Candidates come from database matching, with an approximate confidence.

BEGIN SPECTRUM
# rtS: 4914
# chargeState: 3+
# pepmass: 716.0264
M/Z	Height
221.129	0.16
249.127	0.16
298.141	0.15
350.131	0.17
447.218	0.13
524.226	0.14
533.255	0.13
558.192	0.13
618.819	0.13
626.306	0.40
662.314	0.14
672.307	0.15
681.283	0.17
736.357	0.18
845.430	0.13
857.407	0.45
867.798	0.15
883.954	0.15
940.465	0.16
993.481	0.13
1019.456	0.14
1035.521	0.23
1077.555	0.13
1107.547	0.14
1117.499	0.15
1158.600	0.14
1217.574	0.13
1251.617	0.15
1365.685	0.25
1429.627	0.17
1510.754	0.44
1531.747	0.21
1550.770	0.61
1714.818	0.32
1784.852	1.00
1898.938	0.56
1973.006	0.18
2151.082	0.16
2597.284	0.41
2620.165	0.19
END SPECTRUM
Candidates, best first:
- TFIAYGELSEHILEVC[+57.0215]HK: 90%
Mods: carbamidomethylation on C16
Chemical formula: C97H148N24O29S
Precursor mass error: +0.4 ppm
Intensity explained: 40%
Cleavages seen: 7 of 17
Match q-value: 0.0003
Precursor neutral mass: 2145.057 Da
Stretches of unproven order: T1-F2, G6-L8, S9-E10, H11-L13, E14-K18
Ion assignments:
221.129 → a2
249.127 → b2
350.131 → int YGE
626.306 → y10^2+
672.307 → y5
857.407 → y14^2+
940.465 → y16-H2O^2+
1035.521 → y8
1251.617 → y10
1550.770 → y13
1784.852 → y15

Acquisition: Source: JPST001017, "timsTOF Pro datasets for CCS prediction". Sample source (organism): Escherichia coli. Conditions of this sample: run type: fraction series; extract: tryptic digest, SCX StageTip fractionation; fraction: SCX fraction 1. Protein digestion was performed with trypsin. Spectra from timsTOF Pro.